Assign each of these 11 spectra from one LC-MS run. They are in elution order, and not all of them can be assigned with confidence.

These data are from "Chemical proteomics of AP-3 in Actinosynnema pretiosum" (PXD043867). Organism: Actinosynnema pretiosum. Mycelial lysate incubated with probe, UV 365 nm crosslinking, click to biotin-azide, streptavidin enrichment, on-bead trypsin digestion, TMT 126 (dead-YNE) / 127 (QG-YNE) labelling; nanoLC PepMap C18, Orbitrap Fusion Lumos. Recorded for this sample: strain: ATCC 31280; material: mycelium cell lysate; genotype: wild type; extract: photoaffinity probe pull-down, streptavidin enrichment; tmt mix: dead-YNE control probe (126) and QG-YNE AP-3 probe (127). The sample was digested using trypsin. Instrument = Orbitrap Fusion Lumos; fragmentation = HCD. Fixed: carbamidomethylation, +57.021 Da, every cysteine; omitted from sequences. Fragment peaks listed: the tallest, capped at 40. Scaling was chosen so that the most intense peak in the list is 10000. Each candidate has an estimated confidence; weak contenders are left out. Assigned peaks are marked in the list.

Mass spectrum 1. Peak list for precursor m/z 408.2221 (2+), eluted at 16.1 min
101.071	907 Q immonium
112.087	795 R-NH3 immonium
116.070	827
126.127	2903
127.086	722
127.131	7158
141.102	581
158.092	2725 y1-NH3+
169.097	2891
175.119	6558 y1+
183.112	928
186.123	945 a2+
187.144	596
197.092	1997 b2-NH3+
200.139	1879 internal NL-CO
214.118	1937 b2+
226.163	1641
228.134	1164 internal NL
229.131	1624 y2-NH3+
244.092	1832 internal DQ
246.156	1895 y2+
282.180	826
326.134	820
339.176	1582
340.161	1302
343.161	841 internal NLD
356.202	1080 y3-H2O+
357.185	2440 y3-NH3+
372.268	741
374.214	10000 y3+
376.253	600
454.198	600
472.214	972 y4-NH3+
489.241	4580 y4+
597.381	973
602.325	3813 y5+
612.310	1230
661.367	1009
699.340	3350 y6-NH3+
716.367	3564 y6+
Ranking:
1) VNLDQAR: almost certain, 98%
Elemental formula: C33H58N12O12
Explained intensity: 66%
Protein's organism: Actinosynnema pretiosum

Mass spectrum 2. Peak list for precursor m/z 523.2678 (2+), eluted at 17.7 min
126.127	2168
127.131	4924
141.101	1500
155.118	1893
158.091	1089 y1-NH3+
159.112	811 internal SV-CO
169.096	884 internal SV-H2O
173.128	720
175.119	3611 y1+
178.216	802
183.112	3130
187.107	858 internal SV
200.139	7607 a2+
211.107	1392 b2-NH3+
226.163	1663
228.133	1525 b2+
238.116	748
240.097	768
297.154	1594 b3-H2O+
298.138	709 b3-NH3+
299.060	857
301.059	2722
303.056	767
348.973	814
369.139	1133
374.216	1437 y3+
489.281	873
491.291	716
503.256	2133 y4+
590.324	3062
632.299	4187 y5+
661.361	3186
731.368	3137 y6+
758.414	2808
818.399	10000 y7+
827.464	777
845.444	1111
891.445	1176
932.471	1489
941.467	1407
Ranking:
1) NLSVEEQAR: almost certain, 99%
Elemental formula: C42H72N14O17
Explained intensity: 50%
Protein's organism: Actinosynnema pretiosum

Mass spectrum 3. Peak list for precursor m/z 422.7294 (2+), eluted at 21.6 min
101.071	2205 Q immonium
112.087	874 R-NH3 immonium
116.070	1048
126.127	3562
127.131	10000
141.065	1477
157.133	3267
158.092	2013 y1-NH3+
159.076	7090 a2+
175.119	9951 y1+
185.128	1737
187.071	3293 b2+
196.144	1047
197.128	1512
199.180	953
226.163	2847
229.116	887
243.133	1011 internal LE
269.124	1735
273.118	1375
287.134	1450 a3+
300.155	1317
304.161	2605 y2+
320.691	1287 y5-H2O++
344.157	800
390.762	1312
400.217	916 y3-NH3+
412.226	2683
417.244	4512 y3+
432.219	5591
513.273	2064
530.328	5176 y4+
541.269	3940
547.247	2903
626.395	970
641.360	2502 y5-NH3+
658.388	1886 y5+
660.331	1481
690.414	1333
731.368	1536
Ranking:
1) DAQLLER: highly likely, 90%
Elemental formula: C35H61N11O13
Explained intensity: 45%
Protein's organism: Actinosynnema pretiosum

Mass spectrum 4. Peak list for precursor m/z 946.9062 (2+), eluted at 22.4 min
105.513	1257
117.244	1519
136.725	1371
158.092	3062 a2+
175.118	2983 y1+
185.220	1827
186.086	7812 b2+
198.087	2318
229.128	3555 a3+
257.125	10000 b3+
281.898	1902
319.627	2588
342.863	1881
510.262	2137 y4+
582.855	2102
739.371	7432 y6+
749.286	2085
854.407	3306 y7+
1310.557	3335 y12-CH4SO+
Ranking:
1) NAAVYGSNM[Oxidation]DDQTYATR: highly likely, 90%
Elemental formula: C77H117N23O31S
Explained intensity: 70%
Protein's organism: Actinosynnema pretiosum

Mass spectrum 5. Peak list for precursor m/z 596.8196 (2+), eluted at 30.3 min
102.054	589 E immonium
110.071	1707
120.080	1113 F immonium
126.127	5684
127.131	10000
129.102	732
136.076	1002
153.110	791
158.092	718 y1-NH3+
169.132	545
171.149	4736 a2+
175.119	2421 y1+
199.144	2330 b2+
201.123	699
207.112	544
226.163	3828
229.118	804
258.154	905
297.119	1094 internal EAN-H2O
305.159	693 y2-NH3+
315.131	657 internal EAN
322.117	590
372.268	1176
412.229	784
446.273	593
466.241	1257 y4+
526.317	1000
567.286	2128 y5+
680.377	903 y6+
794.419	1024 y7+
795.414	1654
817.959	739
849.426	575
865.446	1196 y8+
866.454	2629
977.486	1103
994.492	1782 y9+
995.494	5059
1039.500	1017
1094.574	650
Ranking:
1) VVEANLTGSFR: almost certain, 99%
Elemental formula: C52H85N15O17
Explained intensity: 34%
Protein's organism: Actinosynnema pretiosum

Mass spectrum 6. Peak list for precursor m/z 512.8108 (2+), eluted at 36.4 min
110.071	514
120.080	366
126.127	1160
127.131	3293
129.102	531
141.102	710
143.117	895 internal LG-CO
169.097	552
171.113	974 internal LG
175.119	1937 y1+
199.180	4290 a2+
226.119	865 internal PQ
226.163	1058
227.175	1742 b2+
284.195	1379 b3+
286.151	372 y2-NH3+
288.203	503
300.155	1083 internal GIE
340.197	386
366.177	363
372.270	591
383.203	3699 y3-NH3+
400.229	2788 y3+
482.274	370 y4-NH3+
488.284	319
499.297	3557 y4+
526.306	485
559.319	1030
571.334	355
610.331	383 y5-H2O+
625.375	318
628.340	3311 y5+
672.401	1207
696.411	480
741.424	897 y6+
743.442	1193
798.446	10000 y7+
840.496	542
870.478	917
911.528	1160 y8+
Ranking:
1) LLGIEVPQR: almost certain, 98%
Elemental formula: C46H81N13O13
Explained intensity: 70%
Protein's organism: Actinosynnema pretiosum

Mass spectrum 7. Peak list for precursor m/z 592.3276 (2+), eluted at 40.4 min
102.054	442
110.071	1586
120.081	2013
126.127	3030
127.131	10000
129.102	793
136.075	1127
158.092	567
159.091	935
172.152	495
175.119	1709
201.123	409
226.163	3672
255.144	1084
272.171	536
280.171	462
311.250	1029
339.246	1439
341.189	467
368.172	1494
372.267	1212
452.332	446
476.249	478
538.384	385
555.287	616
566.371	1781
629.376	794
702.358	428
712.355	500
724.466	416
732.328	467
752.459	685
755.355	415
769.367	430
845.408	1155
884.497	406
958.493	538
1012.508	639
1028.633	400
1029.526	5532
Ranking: unassigned

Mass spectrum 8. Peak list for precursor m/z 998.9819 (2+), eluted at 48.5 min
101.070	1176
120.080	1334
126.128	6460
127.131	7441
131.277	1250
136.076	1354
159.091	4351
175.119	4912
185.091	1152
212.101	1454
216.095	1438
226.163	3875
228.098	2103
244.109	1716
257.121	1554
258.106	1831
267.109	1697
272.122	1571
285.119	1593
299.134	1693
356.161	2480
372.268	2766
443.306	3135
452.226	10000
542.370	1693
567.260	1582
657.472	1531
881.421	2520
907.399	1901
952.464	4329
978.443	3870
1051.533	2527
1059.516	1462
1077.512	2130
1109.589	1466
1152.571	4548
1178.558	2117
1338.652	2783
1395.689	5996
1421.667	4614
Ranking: unknown

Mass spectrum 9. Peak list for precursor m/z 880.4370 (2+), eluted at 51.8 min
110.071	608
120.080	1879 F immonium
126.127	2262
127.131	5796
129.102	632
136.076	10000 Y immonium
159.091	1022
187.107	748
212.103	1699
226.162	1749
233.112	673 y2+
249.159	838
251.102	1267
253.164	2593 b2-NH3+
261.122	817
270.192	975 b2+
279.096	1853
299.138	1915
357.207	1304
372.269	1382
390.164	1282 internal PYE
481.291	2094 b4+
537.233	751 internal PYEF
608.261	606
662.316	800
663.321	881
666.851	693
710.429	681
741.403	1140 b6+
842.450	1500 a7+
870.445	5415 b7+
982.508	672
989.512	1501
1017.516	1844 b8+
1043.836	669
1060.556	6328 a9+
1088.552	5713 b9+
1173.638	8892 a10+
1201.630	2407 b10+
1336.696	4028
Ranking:
1) LRPNPYEFALYYDV: highly likely, 95%
Elemental formula: C85H118N18O23
Explained intensity: 61%
Protein's organism: Actinosynnema pretiosum

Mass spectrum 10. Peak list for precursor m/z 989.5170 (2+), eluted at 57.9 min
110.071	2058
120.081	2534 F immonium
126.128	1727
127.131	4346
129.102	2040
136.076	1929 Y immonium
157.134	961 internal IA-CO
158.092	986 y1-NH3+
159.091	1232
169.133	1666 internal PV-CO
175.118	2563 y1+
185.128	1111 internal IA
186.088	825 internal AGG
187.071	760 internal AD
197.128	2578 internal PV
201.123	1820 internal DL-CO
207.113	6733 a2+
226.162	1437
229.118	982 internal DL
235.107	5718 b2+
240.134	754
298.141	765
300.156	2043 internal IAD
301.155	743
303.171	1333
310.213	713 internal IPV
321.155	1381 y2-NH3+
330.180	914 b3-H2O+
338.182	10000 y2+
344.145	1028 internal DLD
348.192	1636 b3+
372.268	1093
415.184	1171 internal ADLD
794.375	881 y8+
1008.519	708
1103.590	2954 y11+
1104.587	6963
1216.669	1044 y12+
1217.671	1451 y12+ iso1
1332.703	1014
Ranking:
1) SFIADLDIPVIAGGVGDYR: highly likely, 90%
Elemental formula: C90H140N22O28
Explained intensity: 68%
Protein's organism: Actinosynnema pretiosum

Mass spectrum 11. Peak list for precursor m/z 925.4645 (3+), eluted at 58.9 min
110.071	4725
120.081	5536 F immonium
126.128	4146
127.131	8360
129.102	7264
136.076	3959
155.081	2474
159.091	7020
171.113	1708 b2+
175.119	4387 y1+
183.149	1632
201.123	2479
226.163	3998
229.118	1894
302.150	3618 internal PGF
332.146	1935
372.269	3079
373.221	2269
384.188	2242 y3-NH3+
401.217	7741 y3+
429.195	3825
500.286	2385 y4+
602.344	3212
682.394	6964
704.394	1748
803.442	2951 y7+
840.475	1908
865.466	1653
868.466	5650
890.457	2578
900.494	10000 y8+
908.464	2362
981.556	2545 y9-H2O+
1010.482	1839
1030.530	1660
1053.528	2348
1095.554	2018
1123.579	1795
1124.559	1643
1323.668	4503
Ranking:
1) LGDEGVDLFLVDSTNAEVPGFVVPER: about even, 60%